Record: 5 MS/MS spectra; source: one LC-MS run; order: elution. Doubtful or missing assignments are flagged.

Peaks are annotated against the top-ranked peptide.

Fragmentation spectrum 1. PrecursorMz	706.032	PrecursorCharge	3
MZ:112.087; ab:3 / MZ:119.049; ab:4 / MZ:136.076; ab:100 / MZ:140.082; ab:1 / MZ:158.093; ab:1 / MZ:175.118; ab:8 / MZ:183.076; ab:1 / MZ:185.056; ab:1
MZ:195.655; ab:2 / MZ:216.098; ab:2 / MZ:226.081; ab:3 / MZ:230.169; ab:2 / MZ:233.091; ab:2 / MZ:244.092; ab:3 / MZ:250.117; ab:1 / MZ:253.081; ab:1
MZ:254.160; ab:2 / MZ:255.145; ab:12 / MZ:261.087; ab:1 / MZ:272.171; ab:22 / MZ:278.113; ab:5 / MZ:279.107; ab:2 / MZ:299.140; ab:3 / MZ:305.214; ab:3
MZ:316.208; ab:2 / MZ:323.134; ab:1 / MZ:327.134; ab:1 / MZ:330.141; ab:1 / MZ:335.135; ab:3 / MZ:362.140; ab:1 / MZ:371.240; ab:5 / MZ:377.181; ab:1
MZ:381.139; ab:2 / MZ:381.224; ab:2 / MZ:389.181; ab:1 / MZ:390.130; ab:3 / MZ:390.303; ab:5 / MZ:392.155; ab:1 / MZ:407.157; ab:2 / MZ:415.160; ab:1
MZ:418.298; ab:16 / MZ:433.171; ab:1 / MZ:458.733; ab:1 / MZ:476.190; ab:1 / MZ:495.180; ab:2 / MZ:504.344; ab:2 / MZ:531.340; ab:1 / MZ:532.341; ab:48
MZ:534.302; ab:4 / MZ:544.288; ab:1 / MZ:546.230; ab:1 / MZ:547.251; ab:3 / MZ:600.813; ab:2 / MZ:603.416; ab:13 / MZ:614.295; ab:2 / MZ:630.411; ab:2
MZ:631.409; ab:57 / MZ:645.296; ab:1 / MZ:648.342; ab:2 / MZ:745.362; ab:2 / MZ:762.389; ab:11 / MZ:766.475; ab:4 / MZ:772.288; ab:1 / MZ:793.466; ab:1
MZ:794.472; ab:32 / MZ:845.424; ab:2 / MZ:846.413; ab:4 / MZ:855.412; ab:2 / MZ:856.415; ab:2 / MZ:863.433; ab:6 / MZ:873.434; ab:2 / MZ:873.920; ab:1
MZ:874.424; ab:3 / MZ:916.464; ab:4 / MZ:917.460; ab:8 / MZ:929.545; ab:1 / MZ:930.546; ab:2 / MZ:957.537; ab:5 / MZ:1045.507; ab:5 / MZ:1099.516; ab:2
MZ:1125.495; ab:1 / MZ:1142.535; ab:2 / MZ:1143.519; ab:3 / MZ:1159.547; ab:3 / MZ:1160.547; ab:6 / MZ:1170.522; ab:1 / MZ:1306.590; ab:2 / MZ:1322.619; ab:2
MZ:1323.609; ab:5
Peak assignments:
175.118 → y1 +R
272.171 → y2 +P
371.240 → y3 +V
534.302 → y4 +Y
648.342 → y5 +N
762.389 → y7 +GG
863.433 → y8 +T
1045.507 → y10 +E[-18.0106]A
1159.547 → y11 +N
1322.619 → y12 +Y
418.298 → b1 +[+304.2071]-I
532.341 → b2 +N
631.409 → b3 +V
794.472 → b4 +Y
957.537 → b5 +Y
158.093 → y1-NH3
254.160 → y2-H2O
255.145 → y2-NH3
745.362 → y7-NH3
845.424 → y8-H2O
846.413 → y8-NH3
916.464 → y9-H2O
458.733 → y9-H2O^2+
390.303 → a1
504.344 → a2
603.416 → a3
766.475 → a4
929.545 → a5
183.076 → int E[-18.0106]A
216.098 → int TGG
226.081 → int NE[-18.0106]
250.117 → int YN-CO
278.113 → int YN
299.140 → int YY-CO
327.134 → int YY
330.141 → int TGGN
335.135 → int GNY
377.181 → int NVY
392.155 → int GGNY
112.087 → imm R-NH3
136.076 → imm Y
305.214 → intact tag
Candidate: [+304.2071]-INVYYNE[-18.0106]ATGGNYVPR [25%]; else [+304.2071]-INVYYNEAT[-18.0106]GGNYVPR [20%]
Localization is not certain.

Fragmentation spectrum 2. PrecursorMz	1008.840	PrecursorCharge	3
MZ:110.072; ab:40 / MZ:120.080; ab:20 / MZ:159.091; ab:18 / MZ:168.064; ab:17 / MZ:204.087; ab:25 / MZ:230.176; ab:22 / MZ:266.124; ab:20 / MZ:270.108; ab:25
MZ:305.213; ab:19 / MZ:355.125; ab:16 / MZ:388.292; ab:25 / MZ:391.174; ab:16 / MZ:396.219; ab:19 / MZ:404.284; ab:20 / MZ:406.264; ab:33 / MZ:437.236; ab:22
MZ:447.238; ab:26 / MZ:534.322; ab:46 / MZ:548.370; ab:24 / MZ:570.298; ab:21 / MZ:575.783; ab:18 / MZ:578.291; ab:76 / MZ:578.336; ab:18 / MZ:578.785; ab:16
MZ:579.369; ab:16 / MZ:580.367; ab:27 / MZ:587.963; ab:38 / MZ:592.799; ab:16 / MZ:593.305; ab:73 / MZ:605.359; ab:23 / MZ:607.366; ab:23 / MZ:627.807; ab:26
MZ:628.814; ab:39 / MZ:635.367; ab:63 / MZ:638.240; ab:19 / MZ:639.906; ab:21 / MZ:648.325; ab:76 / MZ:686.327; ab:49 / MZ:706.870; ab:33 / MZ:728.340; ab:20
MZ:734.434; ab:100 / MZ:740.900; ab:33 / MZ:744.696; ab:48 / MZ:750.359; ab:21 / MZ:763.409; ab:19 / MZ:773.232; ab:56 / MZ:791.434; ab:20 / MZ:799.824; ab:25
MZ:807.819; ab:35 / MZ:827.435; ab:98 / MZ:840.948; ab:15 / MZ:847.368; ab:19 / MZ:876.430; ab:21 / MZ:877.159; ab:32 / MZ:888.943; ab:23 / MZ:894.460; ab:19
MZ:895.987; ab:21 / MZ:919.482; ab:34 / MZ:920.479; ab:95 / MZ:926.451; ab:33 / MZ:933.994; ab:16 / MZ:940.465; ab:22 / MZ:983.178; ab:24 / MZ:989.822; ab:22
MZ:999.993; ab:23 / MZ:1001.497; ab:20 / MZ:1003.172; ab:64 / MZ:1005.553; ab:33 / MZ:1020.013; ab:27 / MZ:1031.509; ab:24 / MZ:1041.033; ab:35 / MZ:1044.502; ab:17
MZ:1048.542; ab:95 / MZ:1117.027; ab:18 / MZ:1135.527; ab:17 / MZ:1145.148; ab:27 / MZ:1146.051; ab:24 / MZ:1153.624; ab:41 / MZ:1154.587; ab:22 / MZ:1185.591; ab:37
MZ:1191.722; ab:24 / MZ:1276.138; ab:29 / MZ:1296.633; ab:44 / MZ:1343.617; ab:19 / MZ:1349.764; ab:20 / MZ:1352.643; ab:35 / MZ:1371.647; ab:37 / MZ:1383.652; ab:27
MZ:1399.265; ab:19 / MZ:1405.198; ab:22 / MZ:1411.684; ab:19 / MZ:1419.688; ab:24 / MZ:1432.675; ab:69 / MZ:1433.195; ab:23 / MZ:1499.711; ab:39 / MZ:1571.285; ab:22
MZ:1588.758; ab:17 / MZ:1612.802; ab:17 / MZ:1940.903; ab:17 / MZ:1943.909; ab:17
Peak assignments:
605.359 → y3 +D[-18.0106]GK[+304.2071]
791.434 → y4 +W
396.219 → y4^2+
920.479 → y5 +E
1048.542 → y6 +Q
1185.591 → y7 +H
593.305 → y7^2+
706.870 → y9^2+ +VQ
763.409 → y10^2+ +L
827.435 → y12^2+ +GA
1146.051 → y17^2+
406.264 → b1 +[+304.2071]-T
534.322 → b2 +Q
635.367 → b3 +T
734.434 → b4 +V
894.460 → b5 +C[+57.0215]
1371.647 → b9
1499.711 → b11 +GA
1612.802 → b12 +L
1031.509 → y6-NH3
1296.633 → y8-NH3
648.325 → y8-H2O^2+
876.430 → y13-NH3^2+
926.451 → y14-H2O^2+
999.993 → y15-H2O^2+
1044.502 → b16-NH3^2+
607.366 → a3
1003.172 → parent-NH3^3+
266.124 → int QH
110.072 → imm H
120.080 → imm F
159.091 → imm W
305.213 → intact tag
Candidate: [+304.2071]-TQTVC[+57.0215]NFTDGALVQHQEWD[-18.0106]GK[+304.2071] [85%]
Matched intensity: 43%

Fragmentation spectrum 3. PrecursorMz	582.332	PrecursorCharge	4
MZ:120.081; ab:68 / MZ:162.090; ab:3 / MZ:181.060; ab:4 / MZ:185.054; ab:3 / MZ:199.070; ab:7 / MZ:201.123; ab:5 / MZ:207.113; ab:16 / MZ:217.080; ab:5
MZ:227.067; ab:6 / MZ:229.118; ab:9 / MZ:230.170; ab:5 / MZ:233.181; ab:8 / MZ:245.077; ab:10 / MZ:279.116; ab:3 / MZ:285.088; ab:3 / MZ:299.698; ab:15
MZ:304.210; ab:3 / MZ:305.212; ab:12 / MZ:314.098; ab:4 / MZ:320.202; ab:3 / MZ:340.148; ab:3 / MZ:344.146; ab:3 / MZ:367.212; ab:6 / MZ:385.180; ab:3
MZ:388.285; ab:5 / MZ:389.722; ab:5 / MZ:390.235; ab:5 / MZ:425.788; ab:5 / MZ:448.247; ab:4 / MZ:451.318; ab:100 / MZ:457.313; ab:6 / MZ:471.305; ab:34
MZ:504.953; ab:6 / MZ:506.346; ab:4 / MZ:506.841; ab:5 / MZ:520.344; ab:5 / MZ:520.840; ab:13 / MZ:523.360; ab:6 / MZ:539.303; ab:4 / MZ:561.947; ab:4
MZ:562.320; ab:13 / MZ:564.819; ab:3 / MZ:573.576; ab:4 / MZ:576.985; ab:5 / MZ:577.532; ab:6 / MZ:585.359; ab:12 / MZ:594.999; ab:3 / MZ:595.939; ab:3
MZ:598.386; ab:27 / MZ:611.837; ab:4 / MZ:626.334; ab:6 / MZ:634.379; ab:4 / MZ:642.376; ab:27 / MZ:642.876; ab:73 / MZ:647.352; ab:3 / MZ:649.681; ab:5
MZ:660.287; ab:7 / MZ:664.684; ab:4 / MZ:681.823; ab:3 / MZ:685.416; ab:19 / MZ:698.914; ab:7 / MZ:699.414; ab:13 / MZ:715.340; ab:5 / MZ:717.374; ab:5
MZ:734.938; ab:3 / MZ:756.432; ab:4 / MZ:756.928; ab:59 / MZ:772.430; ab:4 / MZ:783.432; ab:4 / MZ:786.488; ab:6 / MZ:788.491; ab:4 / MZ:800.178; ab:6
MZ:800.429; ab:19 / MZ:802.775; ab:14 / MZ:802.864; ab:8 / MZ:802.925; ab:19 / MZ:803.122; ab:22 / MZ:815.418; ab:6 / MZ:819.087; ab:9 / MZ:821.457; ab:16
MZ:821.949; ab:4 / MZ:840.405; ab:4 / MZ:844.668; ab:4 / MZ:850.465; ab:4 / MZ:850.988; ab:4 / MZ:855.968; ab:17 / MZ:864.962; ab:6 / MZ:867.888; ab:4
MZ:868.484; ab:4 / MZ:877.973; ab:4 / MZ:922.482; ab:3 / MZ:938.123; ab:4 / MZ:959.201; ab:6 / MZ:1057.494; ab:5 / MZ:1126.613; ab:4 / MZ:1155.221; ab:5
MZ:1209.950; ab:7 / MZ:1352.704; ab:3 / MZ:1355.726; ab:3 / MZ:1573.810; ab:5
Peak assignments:
451.318 → y1 +K[+304.2071]
598.386 → y2 +F
299.698 → y2^2+
685.416 → y3 +S
471.305 → b3^2+ +[+304.2071]-K[+304.2071]GF
520.840 → b4^2+ +V
585.359 → b5^2+ +E
642.876 → b6^2+ +D
699.414 → b7^2+ +L
756.928 → b8^2+ +D
821.457 → b9^2+ +E
864.962 → b10^2+ +S
855.968 → b10-H2O^2+
199.070 → int ES-H2O
201.123 → int VE-CO
217.080 → int ES
227.067 → int ED-H2O
229.118 → int VE
245.077 → int ED
344.146 → int VED
120.081 → imm F
305.212 → intact tag
Candidate: [+304.2071]-K[+304.2071]GFVEDLDESFK[+304.2071] [99%]
Matched intensity: 54%; Protein's organism: Homo sapiens; Specificity: one end was not made by the enzyme

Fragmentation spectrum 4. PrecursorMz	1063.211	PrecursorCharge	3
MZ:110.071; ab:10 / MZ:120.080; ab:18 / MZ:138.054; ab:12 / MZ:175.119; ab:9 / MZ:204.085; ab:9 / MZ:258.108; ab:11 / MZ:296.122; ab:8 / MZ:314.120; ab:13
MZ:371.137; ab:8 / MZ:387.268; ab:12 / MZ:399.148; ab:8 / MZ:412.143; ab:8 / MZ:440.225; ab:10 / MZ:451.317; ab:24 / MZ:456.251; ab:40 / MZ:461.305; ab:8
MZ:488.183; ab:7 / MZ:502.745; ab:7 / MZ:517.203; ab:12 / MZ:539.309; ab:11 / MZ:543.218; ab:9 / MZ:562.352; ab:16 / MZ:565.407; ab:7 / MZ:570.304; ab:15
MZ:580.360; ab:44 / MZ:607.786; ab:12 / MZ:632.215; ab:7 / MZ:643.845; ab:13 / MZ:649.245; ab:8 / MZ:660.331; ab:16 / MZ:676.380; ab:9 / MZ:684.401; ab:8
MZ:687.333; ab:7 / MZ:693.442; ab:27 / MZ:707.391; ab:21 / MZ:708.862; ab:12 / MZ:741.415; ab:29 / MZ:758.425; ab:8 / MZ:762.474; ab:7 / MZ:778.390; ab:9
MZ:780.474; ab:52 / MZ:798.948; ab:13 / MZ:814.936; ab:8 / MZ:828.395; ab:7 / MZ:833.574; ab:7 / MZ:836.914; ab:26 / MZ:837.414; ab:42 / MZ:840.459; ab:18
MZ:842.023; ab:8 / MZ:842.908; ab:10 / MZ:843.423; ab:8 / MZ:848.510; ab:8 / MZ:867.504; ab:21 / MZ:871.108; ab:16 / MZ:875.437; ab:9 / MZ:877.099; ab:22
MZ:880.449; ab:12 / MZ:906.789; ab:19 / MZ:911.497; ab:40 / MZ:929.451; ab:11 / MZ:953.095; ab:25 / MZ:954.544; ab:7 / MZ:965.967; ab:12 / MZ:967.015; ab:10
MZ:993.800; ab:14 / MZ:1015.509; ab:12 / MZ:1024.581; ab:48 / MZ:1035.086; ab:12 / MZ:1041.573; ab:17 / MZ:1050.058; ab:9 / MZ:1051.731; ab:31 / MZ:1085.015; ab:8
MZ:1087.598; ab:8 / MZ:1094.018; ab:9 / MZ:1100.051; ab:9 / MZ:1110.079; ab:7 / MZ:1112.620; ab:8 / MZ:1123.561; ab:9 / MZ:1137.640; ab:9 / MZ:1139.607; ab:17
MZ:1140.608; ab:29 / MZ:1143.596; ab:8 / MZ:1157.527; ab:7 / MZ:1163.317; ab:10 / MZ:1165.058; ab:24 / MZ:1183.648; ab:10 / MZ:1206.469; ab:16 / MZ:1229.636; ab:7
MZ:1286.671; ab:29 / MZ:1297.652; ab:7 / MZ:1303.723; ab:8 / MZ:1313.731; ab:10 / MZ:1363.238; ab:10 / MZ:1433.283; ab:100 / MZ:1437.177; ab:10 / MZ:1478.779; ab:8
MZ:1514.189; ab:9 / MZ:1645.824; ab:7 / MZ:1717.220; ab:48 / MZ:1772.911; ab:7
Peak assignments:
451.317 → y1 +K[+304.2071]
580.360 → y2 +E
693.442 → y3 +L
780.474 → y4 +S
867.504 → y5 +S
954.544 → y6 +S
1041.573 → y7 +S
1112.620 → y8 +A
840.459 → b4
911.497 → b5 +A
1024.581 → b6 +L
1139.607 → b7 +D
1286.671 → b8 +F
562.352 → y2-H2O
762.474 → y4-H2O
1015.509 → y16-H2O^2+
120.080 → imm F
1140.608 → b7 isotope
Candidate: [+304.2071]-LC[+57.0215]YVALDFEQEMATVASSSSLEK[+304.2071] as its M+1 isotope [99%]
Matched intensity: 28%; Protein's organism: Homo sapiens

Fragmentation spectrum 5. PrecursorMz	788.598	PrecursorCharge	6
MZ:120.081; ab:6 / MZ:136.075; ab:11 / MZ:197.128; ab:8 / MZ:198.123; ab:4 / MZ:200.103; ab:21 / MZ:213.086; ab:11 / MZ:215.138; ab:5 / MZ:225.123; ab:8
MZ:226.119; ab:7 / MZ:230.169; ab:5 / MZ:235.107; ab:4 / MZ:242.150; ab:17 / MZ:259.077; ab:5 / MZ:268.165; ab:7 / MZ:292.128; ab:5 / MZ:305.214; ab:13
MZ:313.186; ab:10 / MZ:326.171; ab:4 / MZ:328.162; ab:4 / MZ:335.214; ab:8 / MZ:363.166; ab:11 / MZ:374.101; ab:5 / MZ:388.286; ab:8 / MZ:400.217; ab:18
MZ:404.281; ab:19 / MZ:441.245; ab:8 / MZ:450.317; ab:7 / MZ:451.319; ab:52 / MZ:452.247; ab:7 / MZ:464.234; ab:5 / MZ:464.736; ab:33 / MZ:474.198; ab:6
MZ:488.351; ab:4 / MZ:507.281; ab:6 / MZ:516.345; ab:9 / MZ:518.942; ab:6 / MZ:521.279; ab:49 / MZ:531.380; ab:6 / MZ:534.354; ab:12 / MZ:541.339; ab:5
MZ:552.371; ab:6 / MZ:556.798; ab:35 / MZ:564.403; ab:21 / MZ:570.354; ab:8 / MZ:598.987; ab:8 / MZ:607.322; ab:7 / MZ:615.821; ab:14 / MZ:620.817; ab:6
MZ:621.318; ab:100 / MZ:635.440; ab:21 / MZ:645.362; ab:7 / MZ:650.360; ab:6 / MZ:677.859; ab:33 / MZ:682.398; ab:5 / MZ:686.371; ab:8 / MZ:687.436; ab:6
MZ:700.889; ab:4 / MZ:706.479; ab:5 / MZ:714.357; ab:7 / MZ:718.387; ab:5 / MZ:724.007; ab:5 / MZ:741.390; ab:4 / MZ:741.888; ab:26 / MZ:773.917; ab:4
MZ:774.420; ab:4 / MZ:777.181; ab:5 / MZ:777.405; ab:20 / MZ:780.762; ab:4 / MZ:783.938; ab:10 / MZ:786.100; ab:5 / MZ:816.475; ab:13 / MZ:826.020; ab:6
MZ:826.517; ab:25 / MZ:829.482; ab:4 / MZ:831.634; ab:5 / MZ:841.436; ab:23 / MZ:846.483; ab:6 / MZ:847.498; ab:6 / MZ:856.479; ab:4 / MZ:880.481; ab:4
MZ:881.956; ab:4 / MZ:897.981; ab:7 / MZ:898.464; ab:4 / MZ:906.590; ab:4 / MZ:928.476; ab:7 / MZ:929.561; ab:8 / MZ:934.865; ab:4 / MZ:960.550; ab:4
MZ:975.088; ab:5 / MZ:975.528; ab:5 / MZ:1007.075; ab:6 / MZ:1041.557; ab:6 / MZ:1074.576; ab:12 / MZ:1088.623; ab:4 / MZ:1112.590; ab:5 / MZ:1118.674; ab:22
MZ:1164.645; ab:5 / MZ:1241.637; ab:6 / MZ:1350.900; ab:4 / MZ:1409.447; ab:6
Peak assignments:
451.319 → y1 +K[+304.2071]
564.403 → y2 +L
635.440 → y3 +A
706.479 → y4 +A
906.590 → y6 +LS
1118.674 → y8 +PD
826.517 → y10^2+ +TK[+304.2071]
1007.075 → y13^2+ +M[+15.9949]DV
1164.645 → y16^2+ +SVE
404.281 → b1 +[+304.2071]-V
541.339 → b2 +H
400.217 → b4^2+ +EE
928.476 → b5 +E
464.736 → b5^2+
1041.557 → b6 +I
521.279 → b6^2+
1112.590 → b7 +A
556.798 → b7^2+
1241.637 → b8 +E
621.318 → b8^2+
677.859 → b9^2+ +L
741.888 → b10^2+ +Q
777.405 → b11^2+ +A
841.436 → b12^2+ +Q
897.981 → b13^2+ +I
200.103 → int QA
213.086 → int PD
235.107 → int YA
242.150 → int LQ
292.128 → int QY
313.186 → int LQA
326.171 → int PDL
328.162 → int QAQ
363.166 → int QYA
441.245 → int LQAQ
516.345 → int TK[+304.2071]-H2O
534.354 → int TK[+304.2071]
136.075 → imm Y
305.214 → intact tag
Candidate: [+304.2071]-VHEEEIAELQAQIQYAQISVEM[+15.9949]DVTK[+304.2071]PDLSAALK[+304.2071] as its M+1 isotope [98%]
Matched intensity: 65%; Protein's organism: Homo sapiens

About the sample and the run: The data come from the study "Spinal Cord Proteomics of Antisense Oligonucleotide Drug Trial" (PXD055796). In terms of species, the sample is from Homo sapiens. Experimental condition: run type: fraction series; material: spinal cord tissue; extract: high-pH reversed-phase peptide fraction; fraction: 86. Protease for the digest: trypsin. Spectra were recorded on Orbitrap Astral using HCD fragmentation.